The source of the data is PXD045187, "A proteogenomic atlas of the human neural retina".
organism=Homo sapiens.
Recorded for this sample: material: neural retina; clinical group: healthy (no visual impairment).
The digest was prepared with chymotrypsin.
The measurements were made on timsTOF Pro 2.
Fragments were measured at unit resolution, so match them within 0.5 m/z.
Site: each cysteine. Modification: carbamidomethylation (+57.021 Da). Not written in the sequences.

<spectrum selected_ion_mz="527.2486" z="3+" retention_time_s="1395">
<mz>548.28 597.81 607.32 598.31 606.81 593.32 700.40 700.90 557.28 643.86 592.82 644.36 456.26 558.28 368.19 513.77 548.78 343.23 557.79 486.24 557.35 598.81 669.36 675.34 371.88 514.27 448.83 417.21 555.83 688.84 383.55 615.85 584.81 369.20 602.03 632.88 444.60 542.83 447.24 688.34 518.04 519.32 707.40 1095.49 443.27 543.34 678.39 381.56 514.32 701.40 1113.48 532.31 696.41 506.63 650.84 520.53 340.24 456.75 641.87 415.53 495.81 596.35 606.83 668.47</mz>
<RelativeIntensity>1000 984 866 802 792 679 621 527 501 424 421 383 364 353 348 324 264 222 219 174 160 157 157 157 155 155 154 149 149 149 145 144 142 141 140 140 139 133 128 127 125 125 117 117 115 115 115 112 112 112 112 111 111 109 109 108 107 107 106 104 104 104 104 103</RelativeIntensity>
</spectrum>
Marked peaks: 368.19 y2 +YW, 532.31 b4, 456.26 b8++, 513.77 b9++ +D, 1113.48 b10 +S, 557.28 b10++, 606.81 b11++ +V, 688.34 b12++ +Y, 669.36 y5 or b5
Call: VRFEHGGQDSVYW, secure
Modifications: none
Monoisotopic mass: 1578.7215 Da
Share of listed intensity explained: 18%
Backbone bonds with an ion: 6 of 12
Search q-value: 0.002
Protein match: F-box only protein 2 (FBXO2, Q9UK22)
Observed mass: 1578.724 Da